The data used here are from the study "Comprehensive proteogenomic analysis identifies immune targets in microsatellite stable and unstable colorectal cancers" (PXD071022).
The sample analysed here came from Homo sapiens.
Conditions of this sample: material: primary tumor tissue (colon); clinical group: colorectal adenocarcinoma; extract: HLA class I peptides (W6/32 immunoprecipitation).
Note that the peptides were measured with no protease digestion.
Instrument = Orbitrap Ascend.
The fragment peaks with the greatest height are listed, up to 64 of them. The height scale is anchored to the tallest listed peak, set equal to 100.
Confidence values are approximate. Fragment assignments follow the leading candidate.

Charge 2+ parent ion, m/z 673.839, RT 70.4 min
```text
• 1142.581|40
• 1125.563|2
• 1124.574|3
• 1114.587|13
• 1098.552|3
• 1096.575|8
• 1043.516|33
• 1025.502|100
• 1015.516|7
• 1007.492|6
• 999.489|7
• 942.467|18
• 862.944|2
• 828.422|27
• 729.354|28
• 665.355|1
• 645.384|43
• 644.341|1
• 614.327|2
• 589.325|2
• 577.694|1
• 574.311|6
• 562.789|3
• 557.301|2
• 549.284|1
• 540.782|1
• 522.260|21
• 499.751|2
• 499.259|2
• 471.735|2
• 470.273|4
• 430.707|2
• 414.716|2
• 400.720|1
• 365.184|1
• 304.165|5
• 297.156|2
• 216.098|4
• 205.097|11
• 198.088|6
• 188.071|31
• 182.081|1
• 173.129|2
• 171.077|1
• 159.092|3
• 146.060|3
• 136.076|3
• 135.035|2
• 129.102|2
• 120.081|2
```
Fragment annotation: b10-H2O 1025.502, b11 1142.581, b10 1043.516, b7 729.354, b8 828.422, b10^2+ 522.260, b9 942.467, a11 1114.587, y1 205.097, a10 1015.516, int NT-H2O 198.088, y2 304.165, b4 470.273, int NT 216.098, b11-H2O 1124.574, b11-H2O^2+ 562.789, imm. W 159.092, b8^2+ 414.716, b9^2+ 471.735, b11-NH3 1125.563, b5 557.301, b6 614.327, b7^2+ 365.184
First choice: RALESGDVNTVW
Confidence: 0.99
Modifications: none; Molecular formula: C58H91N17O20; Monoisotopic mass: 1345.6626 Da; Explained intensity: 71%; Species: Homo sapiens; Neutral mass: 1345.663 Da; Order not shown by the fragments: R1-E4